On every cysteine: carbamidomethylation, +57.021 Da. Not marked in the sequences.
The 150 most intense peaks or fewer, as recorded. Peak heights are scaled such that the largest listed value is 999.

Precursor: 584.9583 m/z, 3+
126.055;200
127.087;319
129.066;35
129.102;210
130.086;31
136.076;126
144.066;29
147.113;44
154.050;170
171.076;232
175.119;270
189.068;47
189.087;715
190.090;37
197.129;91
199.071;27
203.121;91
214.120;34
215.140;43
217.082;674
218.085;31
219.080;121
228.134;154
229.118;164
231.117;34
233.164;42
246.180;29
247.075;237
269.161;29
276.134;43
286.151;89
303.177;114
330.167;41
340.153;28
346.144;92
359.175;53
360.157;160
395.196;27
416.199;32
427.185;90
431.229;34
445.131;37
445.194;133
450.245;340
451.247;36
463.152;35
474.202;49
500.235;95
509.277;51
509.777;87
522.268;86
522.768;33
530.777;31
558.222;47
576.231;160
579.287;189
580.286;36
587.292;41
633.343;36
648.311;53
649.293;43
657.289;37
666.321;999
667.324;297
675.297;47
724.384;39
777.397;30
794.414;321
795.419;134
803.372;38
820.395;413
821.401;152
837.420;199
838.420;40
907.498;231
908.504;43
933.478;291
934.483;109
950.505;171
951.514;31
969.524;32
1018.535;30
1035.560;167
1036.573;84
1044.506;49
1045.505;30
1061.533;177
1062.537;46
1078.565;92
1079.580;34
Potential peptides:
#1 SEIDMVQIK[Carbamyl]SEFQR (90%)
Formula: C74H121N21O26S | Mass error: +1.0 ppm | Bond coverage: 12 of 13 | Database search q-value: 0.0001 | Precursor neutral mass: 1751.853 Da
Assigned peaks:
m/z 175.119: y_1+
m/z 189.087: a_2+
m/z 190.090: a_2+ isotope
m/z 199.071: b_2-H2O+
m/z 203.121: int MV-CO
m/z 217.082: b_2+
m/z 218.085: b_2+ isotope
m/z 219.080: int DM-CO
m/z 228.134: int VQ
m/z 229.118: int ID
m/z 231.117: int MV
m/z 247.075: int DM
m/z 276.134: int FQ
m/z 286.151: y_2-NH3+
m/z 303.177: y_2+
m/z 330.167: b_3+
m/z 346.144: int DMV
m/z 359.175: int MVQ
m/z 360.157: int IDM
m/z 427.185: b_4-H2O+
m/z 445.194: b_4+
m/z 450.245: y_3+
m/z 451.247: y_3+ isotope
m/z 474.202: int DMVQ
m/z 530.777: y_8-H2O++
m/z 558.222: b_5-H2O+
m/z 576.231: b_5+
m/z 579.287: y_4+
m/z 580.286: y_4+ isotope
m/z 648.311: y_5-H2O+
m/z 649.293: y_5-NH3+
m/z 657.289: b_6-H2O+
m/z 666.321: y_5+
m/z 667.324: y_5+ isotope
m/z 675.297: b_6+
m/z 820.395: y_6-NH3+
m/z 821.401: y_6-NH3+ isotope
m/z 837.420: y_6+
m/z 838.420: y_6+ isotope
m/z 933.478: y_7-NH3+
m/z 934.483: y_7-NH3+ isotope
m/z 950.505: y_7+
m/z 951.514: y_7+ isotope
m/z 1061.533: y_8-NH3+
m/z 1062.537: y_8-NH3+ isotope
m/z 1078.565: y_8+

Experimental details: The origin of the sample is Dreissena polymorpha. Proteins were subjected to digestion with trypsin. The peptides were measured on Q Exactive.